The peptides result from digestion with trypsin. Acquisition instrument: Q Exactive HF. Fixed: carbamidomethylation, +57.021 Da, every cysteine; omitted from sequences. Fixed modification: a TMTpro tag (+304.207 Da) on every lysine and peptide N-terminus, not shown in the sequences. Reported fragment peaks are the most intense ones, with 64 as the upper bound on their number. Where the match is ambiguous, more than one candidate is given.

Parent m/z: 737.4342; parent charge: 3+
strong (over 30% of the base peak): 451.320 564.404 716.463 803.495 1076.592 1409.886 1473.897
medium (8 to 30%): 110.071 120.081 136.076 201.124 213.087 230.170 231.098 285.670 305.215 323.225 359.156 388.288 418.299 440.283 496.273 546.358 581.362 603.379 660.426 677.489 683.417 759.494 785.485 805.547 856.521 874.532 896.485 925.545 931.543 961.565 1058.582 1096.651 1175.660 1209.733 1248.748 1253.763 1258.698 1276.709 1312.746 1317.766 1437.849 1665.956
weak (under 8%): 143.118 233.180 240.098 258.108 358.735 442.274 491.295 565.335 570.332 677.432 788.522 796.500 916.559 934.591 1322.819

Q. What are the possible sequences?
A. LQGLSASDVTEQIIK 99%

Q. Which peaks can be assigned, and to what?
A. 564.404 = y2, 451.320 = y1, 1076.592 = b8, 716.463 = b4, 803.495 = b5, 677.489 = y3, 785.485 = b5-H2O, 856.521 = b6-H2O, 1175.660 = b9, 874.532 = b6, 305.215 = tag ion, 418.299 = b1, 603.379 = b3, 1276.709 = b10, 546.358 = b2, 961.565 = b7, 231.098 = int TE, 805.547 = y4, 1258.698 = b10-H2O, 213.087 = int TE-H2O, 1058.582 = b8-H2O, 359.156 = int TEQ, 201.124 = int LS, 788.522 = y4-NH3, 240.098 = int EQ-H2O, 934.591 = y5, 258.108 = int EQ

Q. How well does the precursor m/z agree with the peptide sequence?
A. Theoretical m/z 737.4344; mass error -0.3 ppm.

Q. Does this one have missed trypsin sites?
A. None present.

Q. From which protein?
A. RCG46680, isoform CRA_b (rCG_46680, A6IY09), residues 323 to 337; number of other genes with the same peptide: 1.

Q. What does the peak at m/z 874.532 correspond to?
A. m/z 874.532: b6, the first 6 residues (LQGLSA), charge 1+.